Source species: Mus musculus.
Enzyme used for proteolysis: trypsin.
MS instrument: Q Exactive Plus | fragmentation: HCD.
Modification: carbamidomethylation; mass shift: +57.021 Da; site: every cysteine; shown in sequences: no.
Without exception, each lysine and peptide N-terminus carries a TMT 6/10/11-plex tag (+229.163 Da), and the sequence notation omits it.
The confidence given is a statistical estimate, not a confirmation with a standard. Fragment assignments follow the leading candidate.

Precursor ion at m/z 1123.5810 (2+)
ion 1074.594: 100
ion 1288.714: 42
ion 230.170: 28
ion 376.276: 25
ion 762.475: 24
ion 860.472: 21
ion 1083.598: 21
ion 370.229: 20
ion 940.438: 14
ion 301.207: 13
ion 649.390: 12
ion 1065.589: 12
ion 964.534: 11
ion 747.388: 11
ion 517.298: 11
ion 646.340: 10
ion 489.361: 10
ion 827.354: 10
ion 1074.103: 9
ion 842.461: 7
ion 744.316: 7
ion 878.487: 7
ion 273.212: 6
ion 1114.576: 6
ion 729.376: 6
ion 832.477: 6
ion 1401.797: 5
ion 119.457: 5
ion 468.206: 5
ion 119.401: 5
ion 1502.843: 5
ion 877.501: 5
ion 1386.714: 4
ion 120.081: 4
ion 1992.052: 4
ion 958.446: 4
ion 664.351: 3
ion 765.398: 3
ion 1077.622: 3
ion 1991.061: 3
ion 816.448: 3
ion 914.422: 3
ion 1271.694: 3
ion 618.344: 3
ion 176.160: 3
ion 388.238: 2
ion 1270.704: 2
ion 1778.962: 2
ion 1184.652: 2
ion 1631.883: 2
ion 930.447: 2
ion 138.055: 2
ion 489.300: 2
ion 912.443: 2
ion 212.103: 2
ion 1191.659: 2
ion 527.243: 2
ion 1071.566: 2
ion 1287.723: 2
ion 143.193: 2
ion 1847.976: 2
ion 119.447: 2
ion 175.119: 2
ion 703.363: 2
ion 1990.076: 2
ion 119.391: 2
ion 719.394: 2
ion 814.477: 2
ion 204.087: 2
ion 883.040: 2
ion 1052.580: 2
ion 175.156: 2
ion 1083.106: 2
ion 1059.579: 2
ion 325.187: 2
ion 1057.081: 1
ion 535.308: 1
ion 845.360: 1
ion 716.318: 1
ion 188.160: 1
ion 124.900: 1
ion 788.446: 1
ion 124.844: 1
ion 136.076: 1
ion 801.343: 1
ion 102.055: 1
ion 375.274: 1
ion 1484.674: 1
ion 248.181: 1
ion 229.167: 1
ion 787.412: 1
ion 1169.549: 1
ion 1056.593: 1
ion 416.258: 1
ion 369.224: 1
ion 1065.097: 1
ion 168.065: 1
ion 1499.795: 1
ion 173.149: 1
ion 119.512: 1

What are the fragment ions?
102.055 → E immonium
120.081 → F immonium
212.103 → PN internal
230.170 → whole tag
273.212 → a1
301.207 → b1
325.187 → LPN internal
370.229 → b2-H3PO4
376.276 → y1
468.206 → b2
489.361 → y2
517.298 → b3-H3PO4
527.243 → PNISD internal
646.340 → b4-H3PO4
649.390 → y3
716.318 → a4
744.316 → b4
747.388 → b5-H3PO4
762.475 → y4
816.448 → y12²⁺
827.354 → b5-H2O
845.360 → b5
860.472 → b6-H3PO4
877.501 → y5
940.438 → b6-H2O
958.446 → b6
964.534 → y6
1071.566 → b8-H3PO4
1074.594 → prec-H3PO4²⁺
1077.622 → y7
1114.576 → prec-H2O²⁺
1169.549 → b8
1184.652 → b9-H3PO4
1191.659 → y8
1270.704 → y9-H2O
1271.694 → b10-H3PO4
1288.714 → y9
1386.714 → b11-H3PO4
1401.797 → y10
1499.795 → b12-H3PO4
1502.843 → y11
1631.883 → y12
1778.962 → y13
1847.976 → y14-H3PO4

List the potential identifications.
AS(ph)FETLPNISDLCLK (99%)